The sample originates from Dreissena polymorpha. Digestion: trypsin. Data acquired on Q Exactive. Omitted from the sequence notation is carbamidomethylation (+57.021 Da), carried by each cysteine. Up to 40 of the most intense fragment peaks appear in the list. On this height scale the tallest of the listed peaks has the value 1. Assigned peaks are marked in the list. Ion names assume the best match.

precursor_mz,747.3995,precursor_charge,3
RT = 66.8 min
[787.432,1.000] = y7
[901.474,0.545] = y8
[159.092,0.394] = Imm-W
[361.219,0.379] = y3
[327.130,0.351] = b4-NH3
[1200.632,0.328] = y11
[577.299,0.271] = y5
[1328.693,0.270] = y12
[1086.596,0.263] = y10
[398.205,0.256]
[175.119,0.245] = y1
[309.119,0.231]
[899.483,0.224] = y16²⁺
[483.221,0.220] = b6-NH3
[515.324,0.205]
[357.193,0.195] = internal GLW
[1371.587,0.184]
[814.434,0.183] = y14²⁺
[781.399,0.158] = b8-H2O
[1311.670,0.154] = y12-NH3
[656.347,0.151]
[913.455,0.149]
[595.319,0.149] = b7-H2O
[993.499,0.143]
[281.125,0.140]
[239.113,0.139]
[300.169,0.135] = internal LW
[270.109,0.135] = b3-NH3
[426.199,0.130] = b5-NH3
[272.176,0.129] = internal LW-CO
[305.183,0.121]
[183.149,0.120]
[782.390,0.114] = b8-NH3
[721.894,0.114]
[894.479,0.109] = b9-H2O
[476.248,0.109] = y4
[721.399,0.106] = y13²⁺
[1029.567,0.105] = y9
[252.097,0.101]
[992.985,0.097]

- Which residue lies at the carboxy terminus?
  Arginine, written R.

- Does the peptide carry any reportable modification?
  No modification to report.

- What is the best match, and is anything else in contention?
  QGTGVGLWIQNGKNPLTDSVR
Confidence: very strong, 99%

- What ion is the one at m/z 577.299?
  m/z 577.299 is y5: the last 5 residues (TDSVR), charge 1+.

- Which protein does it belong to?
  Uncharacterized protein (DPMN_165469, A0A9D4EVD6), residues 162 to 182.

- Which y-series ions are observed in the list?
  y1, y3, y4, y5, y7, y8, y9, y10, y11, y12, y13, y14 and y16.

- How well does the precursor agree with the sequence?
  The error is +2.6 ppm, given a calculated m/z of 747.3976.